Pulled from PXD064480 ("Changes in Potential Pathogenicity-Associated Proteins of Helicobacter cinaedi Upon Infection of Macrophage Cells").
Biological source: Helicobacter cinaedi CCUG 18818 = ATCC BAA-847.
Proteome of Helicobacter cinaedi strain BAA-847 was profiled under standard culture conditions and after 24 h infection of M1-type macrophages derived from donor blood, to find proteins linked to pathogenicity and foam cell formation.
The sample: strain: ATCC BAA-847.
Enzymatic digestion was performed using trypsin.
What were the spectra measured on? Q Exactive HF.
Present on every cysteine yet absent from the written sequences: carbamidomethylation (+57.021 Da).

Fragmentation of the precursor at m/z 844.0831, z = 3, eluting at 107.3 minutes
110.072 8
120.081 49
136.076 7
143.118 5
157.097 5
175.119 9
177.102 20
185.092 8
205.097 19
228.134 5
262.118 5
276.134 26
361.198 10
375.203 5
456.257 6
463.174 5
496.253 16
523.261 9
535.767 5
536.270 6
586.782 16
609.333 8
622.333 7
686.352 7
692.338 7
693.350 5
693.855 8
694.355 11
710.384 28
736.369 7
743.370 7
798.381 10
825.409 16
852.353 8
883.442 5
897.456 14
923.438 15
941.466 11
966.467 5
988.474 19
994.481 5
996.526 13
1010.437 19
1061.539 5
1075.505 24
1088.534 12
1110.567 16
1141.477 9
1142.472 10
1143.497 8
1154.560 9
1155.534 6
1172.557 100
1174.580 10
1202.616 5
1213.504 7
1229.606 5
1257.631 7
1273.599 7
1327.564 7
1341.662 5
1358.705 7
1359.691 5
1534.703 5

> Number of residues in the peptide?
23 residues long.

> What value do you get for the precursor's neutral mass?
2529.227 Da, which is the difference m/z − 1.00728 multiplied by 3.

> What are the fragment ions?
1172.557 = y10; 120.081 = imm F; 710.384 = y6; 276.134 = b3; 1075.505 = y9; 177.102 = a2; 205.097 = b2; 988.474 = y8; 825.409 = y7; 496.253 = y4; 586.782 = y10^2; 1110.567 = b11; 897.456 = b9; 996.526 = b10; 798.381 = b8; 175.119 = y1; 110.072 = imm H; 185.092 = int. PS; 609.333 = y5; 1273.599 = y11; 1257.631 = b12; 136.076 = imm Y; 1155.534 = y10-NH3; 157.097 = int. PS-CO; 375.203 = b4; 693.350 = y6-NH3; 262.118 = int. NF; 1534.703 = y13; 1341.662 = b13-NH3

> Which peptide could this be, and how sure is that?
GFAVTANHVVNFTPSYDTLGTYR
Chance of being right: 0.99
Likely also present: RAIDTEGPTFINAMSACTTEWR, 3+, precursor 843.06. Ions: 361.198 = y2; 456.257 = b4; 692.338 = y5; 743.370 = b7; 941.466 = b9; 1010.437 = y8; 1088.534 = b10; 1141.477 = y9